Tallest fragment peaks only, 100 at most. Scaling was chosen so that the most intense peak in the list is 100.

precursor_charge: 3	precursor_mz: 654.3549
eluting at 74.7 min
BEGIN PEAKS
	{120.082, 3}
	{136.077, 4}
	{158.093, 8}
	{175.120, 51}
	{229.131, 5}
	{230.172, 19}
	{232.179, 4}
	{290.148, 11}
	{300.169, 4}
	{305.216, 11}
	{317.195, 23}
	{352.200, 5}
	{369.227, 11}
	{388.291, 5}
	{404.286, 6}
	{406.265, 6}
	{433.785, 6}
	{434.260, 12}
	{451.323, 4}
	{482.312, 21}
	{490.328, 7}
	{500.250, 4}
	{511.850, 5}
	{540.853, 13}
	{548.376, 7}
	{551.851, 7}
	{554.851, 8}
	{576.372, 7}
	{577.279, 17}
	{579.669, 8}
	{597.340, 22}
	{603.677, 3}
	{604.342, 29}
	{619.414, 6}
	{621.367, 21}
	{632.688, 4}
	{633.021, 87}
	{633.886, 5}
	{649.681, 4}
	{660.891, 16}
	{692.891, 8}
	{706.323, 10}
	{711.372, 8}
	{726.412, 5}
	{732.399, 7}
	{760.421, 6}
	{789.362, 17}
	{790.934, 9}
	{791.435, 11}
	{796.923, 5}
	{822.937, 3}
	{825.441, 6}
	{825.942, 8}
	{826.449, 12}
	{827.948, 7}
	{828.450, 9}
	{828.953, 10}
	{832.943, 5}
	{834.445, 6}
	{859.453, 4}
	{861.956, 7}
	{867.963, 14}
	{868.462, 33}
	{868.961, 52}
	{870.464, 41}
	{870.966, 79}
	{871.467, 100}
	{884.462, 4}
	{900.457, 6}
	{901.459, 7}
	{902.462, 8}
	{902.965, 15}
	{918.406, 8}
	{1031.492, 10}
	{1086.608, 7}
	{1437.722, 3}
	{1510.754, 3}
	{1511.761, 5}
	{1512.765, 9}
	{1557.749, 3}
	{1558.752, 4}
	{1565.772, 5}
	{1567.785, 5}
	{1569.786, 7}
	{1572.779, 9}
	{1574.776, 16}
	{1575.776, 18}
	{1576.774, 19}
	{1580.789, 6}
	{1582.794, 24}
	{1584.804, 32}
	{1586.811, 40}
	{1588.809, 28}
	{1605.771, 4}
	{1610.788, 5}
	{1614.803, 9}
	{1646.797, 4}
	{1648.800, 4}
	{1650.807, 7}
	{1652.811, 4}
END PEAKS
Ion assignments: y1-NH3 158.09, y1 175.12, y2-NH3 229.13, y3-NH3 300.17, tag ion 305.22, y3 317.20, a1 406.27, b2²⁺ 433.79, b1 434.26, b3²⁺ 490.33, b4²⁺ 554.85, y5 577.28, parent-CH4SO³⁺ 633.02, b6²⁺ 692.89, y6 706.32, y7-CH4SO 789.36, b8²⁺ 822.94, y8-CH4SO 918.41, y9-CH4SO 1031.49, y10-NH3 1510.75, y10-NH3+i 1511.76
Matches:
- (+304.21)-EK(+304.21)LEM(+15.99)EMEAAR [high, 90%]
Modified residues: a TMTpro tag on the N-terminus, a TMTpro tag on K2 and oxidation on M5
Monoisotopic mass: 1960.0255 Da
Protein: Non-POU domain-containing octamer-binding protein (Nono, Q99K48)
Position in protein: 296-306
Observed mass: 1960.043 Da

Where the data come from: The sample derives from Mus musculus. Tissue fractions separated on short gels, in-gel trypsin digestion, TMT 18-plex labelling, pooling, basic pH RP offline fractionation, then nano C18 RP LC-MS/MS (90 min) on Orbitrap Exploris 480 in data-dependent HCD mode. Sample conditions: run type: fraction series; material: cerebellum; fraction: 54. The protease used was trypsin. Spectra were recorded on Orbitrap Exploris 480 using HCD fragmentation.